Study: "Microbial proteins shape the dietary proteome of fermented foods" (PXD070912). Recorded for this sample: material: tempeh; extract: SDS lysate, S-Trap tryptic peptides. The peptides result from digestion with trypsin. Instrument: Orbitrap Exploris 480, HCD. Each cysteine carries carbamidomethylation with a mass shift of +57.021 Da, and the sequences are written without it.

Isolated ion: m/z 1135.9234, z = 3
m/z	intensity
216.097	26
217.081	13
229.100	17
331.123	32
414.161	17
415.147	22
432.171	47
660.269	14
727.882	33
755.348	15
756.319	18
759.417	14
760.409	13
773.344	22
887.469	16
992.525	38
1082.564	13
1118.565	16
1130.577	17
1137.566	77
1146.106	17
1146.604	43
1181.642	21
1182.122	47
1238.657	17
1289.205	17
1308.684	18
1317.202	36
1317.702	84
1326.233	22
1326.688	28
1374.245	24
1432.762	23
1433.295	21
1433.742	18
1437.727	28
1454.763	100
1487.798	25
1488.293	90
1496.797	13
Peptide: TNDTPMIGTLAGAN(-17.03)SLLNALPEEVIQHTFNLK
How sure: 0.20
Competing matches: TNDTPMIGTLAGANSLLN(-17.03)ALPEEVIQHTFNLK, probability 0.20
Same sequence; the site is what is uncertain.
Observed mass: 3404.748 Da
Labelled peaks, taking the likeliest candidate: 1454.763: y12, 1317.702: y25^2 iso1, 432.171: b4, 1146.604: y21^2 iso1, 1317.202: y25^2, 727.882: y12^2, 331.123: b3, 1437.727: y12-NH3, 216.097: b2, 1487.798: y28^2, 415.147: b4-NH3, 773.344: b7, 1181.642: y22^2, 756.319: b7-NH3, 1308.684: y25-NH3^2, 1146.106: y21^2, 229.100: int. PM, 414.161: b4-H2O, 887.469: y7, 755.348: b7-H2O, 759.417: y6, 660.269: b6, 217.081: int. DT